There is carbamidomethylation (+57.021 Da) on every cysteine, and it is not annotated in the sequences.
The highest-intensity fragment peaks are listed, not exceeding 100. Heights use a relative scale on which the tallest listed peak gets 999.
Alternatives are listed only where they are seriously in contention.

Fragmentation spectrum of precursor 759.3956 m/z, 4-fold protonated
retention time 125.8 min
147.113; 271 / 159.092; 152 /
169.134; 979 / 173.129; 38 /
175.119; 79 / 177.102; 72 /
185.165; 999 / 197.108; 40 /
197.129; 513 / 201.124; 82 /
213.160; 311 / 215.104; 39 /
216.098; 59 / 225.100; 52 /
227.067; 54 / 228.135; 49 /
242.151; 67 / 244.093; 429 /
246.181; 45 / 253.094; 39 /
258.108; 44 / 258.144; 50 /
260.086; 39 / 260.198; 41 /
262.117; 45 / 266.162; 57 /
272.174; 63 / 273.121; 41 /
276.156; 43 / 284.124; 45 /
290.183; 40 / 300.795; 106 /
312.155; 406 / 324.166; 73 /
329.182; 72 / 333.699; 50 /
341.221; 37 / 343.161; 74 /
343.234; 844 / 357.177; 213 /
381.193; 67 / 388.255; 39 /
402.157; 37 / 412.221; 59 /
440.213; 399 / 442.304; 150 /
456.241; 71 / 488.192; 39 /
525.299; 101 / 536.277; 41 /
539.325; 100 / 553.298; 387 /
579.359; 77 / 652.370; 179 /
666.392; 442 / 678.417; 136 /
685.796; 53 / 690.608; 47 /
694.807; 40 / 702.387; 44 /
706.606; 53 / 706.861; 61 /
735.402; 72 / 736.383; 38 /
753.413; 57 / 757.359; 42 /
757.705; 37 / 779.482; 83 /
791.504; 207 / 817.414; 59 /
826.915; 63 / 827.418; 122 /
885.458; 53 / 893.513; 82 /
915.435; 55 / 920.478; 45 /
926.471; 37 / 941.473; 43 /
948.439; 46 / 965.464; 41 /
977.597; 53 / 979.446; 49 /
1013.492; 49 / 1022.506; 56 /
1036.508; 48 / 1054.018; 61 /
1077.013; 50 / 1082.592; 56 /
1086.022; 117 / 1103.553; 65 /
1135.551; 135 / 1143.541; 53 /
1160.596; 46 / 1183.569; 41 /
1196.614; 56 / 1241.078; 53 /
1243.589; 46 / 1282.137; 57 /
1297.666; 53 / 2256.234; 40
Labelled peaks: 147.113 [y1 +K], 246.181 [y2 +V], 343.234 [y3 +P], 442.304 [y4 +V], 579.359 [y5 +H], 290.183 [y5^2], 666.392 [y6 +S], 333.699 [y6^2], 779.482 [y7 +I], 893.513 [y8 +N], 1196.614 [y11 +DTS], 1297.666 [y12 +T], 1086.022 [y19^2], 1135.551 [y20^2 +V], 941.473 [y25^3], 213.160 [b2 +LV], 652.370 [b6], 1054.018 [y19-CH4SO^2], 1077.013 [y19-H2O^2], 1103.553 [y20-CH4SO^2], 1183.569 [y21-NH3^2], 185.165 [a2], 312.155 [internal PVD], 324.166 [internal SHV], 343.161 [internal VDQ], 357.177 [internal DQI], 440.213 [internal PVDQ], 456.241 [internal VDQI], 553.298 [internal PVDQI]
Rank 1: LVPVDQIVTLM(+15.99)LDHM(+15.99)TDTSNISHVPVK, probability 99%
Mods: oxidation on M11 and oxidation on M15 | Formula: C132H220N34O43S2 | From protein: Triokinase/FMN cyclase (Tkfc, Q4KLZ6) | Species: Rattus norvegicus | Measured neutral mass: 3033.553 Da

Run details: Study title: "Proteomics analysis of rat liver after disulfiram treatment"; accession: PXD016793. The sample was sourced from Rattus norvegicus. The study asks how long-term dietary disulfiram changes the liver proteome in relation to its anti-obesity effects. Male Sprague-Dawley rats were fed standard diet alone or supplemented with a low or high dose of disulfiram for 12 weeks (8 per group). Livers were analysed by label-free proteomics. Recorded for this sample: strain: Sprague-Dawley; material: liver; treatment: disulfiram; dose: 100 mg/kg body weight; medium: standard diet; time: 12 weeks. Digestion of the proteins employed trypsin. Instrument: Q Exactive (fragmentation by HCD).